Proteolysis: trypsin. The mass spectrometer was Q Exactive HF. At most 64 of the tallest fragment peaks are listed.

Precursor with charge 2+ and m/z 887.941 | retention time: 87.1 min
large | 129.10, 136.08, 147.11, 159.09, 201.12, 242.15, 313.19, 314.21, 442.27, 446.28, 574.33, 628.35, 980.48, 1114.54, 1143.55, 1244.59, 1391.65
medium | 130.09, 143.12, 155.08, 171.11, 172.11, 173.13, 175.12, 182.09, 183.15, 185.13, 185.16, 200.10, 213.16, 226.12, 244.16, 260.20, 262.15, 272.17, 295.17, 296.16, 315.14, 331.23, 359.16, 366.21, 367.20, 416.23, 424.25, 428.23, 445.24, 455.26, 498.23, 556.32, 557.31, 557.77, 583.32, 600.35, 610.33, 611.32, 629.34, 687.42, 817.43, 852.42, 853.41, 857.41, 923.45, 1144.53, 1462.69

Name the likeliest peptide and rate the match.
QALAFTYGAGGAYIESR
Confidence: 99%
Runners-up: -

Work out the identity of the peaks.
175.12: y1
262.15: y2
1143.55: y11
1244.59: y12
1391.65: y13
1462.69: y14
200.10: b2
313.19: b3
852.42: b8
923.45: b9
980.48: b10
182.09: b2-H2O
295.17: b3-H2O
296.16: b3-NH3
366.21: b4-H2O
367.20: b4-NH3
172.11: a2
136.08: Imm-Y